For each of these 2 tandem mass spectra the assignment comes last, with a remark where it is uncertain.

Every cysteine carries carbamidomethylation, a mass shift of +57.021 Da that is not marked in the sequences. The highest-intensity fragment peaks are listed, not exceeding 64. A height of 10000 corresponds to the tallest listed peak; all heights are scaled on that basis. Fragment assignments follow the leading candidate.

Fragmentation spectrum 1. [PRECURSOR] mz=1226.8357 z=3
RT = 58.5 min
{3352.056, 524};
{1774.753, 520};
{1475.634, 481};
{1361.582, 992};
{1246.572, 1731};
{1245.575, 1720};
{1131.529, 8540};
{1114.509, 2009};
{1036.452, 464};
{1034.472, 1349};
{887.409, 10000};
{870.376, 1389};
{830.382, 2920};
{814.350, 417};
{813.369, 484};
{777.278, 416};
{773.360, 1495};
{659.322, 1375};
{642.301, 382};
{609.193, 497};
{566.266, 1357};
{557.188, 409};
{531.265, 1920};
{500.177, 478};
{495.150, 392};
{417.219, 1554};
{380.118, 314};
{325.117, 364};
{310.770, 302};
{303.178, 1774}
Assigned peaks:
ion	m/z
y(2)	303.178
y(3)	417.219
b(7)-NH3	500.177
y(4)	531.265
b(8)-NH3	557.188
y(10)^2+	566.266
y(5)-NH3	642.301
y(5)	659.322
y(6)	773.360
b(10)-NH3	777.278
y(7)-NH3	813.369
y(7)	830.382
y(8)-NH3	870.376
y(8)	887.409
y(9)	1034.472
y(10)-NH3	1114.509
y(10)	1131.529
y(11)	1246.572
y(12)	1361.582
y(13)	1475.634
y(17)	1774.753
Plausible peptides:
- NGGGSGSGGYNEGNSGGGQYFGGGQNDN(+0.98)PFGGNQNNQR	likely, 80%
- none of these	long shot, 20%
Precursor neutral mass: 3677.485 Da

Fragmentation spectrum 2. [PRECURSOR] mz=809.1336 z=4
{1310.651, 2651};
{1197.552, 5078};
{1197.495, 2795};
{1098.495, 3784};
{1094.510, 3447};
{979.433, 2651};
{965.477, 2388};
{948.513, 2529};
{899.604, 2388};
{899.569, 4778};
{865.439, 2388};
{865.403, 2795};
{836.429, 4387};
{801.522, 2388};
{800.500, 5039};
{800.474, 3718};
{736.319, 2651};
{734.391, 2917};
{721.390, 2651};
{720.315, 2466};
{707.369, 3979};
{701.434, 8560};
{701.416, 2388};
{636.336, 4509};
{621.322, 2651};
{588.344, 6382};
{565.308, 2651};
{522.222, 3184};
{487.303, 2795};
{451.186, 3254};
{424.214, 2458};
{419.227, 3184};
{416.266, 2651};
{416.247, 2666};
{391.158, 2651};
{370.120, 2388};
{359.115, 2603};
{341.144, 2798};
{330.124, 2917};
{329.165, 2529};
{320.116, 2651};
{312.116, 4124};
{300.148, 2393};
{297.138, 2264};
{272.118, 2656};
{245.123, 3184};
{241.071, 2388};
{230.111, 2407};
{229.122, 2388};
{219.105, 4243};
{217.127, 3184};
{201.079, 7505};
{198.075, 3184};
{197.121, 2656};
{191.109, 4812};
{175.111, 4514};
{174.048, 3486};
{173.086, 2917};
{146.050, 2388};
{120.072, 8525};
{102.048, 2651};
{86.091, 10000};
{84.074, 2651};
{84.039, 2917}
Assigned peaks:
ion	m/z
y(3)-NH3	419.227
y(4)	565.308
y(5)	636.336
y(6)	707.369
y(7)	836.429
y(8)	965.477
y(9)	1094.510
b(11)	1197.495
Plausible peptides:
- AFNEDPDTHAVIMIGEIGGTAEEEAAEW(+3.99)VK	long shot, 35%
- none of these	likely, 65%
Precursor neutral mass: 3232.505 Da

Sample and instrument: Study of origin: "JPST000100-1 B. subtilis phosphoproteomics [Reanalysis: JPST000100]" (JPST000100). The sample material stems from Bacillus subtilis. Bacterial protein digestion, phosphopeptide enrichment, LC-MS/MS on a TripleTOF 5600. The digest was prepared with trypsin. MS instrument: TripleTOF 5600.